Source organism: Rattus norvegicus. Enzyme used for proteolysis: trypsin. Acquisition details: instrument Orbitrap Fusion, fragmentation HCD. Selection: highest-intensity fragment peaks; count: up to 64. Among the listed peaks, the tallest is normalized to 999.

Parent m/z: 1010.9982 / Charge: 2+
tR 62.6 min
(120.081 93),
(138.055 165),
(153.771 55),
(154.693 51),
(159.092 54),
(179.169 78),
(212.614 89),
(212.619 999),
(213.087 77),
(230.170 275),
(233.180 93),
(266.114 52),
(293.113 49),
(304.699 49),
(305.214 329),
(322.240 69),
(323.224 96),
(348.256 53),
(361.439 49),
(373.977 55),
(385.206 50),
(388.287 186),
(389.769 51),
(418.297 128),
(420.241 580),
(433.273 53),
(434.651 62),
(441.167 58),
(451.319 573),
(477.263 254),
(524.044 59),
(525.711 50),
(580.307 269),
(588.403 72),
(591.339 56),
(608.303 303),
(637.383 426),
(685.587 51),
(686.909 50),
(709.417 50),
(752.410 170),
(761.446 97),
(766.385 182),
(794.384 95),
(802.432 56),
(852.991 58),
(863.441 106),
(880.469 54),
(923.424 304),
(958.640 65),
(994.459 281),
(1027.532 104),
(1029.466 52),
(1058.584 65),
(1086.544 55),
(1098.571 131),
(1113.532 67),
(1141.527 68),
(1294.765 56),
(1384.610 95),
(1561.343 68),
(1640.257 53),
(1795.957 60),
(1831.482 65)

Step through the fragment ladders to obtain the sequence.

In neutral form, the 2+ precursor at m/z 1010.9982 has a mass of 2019.982 Da.

y series, C-terminal residue first, counted from water plus a proton (19.018):
y1 451.319: +432.301 = K(+304.21)
y 637.383: +186.064 = possibly W, or A + D, or E + G (order not shown)
y 752.410: +115.027 = D
y 880.469: +128.059 = Q
y 1027.532: +147.063 = F
y 1098.571: +71.039 = A
From the final y ion to the whole peptide (MH+): 922.42 = unidentified residues

b-ion ladder, read starting at the N-terminus, from a single proton (1.007):
b1 420.241: +419.234 = D with the terminal +304.21
b2 477.263: +57.022 = G
b3 608.303: +131.040 = M
b4 794.384: +186.081 = W
b5 923.424: +129.040 = E
b6 994.459: +71.035 = A
b7 1141.527: +147.068 = F
b9 1384.610: +243.083 = possibly D + Q, or E + N, or G + W (order not shown)
Last b ion to MH+ minus water: 618.37 = possibly K(+304.21) + W (order not shown)

Putting the steps together: [TMTpro]-DGMWEAFQD<186.064>K[TMTpro]. This is not a full sequence.

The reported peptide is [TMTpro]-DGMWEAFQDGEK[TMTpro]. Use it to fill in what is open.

- GE: calculated 186.064, observed 186.064
Peptide mass: 2019.986 Da (calculated).

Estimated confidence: 99%
Assignments:
y1	451.32
y3	637.38
y4	752.41
y5	880.47
y6	1027.53
y7	1098.57
b1	420.24
b2	477.26
b3	608.30
b4	794.38
b5	923.42
b6	994.46
b7	1141.53
b9	1384.61
y5-17	863.44
a3	580.31
a4	766.39
a7	1113.53
immonium F	120.08
immonium W	159.09
tag ion	305.21